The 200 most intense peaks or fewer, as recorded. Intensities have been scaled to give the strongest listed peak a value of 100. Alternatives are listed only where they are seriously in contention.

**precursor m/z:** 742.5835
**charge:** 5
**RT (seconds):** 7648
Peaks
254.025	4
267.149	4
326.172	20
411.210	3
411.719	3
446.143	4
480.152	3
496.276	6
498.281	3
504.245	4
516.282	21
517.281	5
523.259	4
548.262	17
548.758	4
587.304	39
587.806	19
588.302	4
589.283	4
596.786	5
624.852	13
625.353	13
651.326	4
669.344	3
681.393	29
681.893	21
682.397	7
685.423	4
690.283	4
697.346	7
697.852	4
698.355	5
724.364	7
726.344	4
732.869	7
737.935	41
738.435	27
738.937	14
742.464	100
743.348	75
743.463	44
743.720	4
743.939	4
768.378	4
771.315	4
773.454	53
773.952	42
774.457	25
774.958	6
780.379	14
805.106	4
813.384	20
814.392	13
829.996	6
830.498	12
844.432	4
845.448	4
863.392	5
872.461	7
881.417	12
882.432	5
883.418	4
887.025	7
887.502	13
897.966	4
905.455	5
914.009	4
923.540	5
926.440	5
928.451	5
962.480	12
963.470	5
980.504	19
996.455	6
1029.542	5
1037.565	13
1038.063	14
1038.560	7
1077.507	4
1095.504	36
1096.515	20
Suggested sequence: VWDHLETVDPLDSQDDANLALLSRPELGITFTK
Posterior probability: 0.90
Modified residues: none; Molecular formula: C165H258N42O55; Theoretical neutral mass: 3707.8683 Da; Intensity explained: 45%; Observed mass: 3707.881 Da; Residues the ladder does not order: V1-L5, E6-T7, V8-D9, L11-Q14, D15-A17, S23-I29, T30-K33
Annotation:
326.172  int. DPL
496.276  y4+
548.262  b9++
596.786  b10++
624.852  y11++
625.353  y11++ M+1
651.326  b5+
681.393  y12++
681.893  y12++ M+1
682.397  y12++ M+2
737.935  y13++
738.435  y13++ M+1
738.937  y13++ M+2
773.454  y14++
773.952  y14++ M+1
774.457  y14++ M+2
774.958  y14++ M+3
829.996  y15++
881.417  b7+
887.025  y16++
962.480  b8-H2O+
1037.565  y19++
1038.063  y19++ M+1
1038.560  y19++ M+2
1077.507  b9-H2O+
1095.504  b9+
1096.515  b9+ M+1

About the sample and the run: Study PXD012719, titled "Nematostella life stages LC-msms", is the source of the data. Taxon: Nematostella vectensis. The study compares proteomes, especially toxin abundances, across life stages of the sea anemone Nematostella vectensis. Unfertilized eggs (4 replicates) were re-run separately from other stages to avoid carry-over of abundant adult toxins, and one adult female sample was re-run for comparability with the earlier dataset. Peptides were generated by digestion with trypsin. Instrument = Q Exactive; fragmentation = HCD.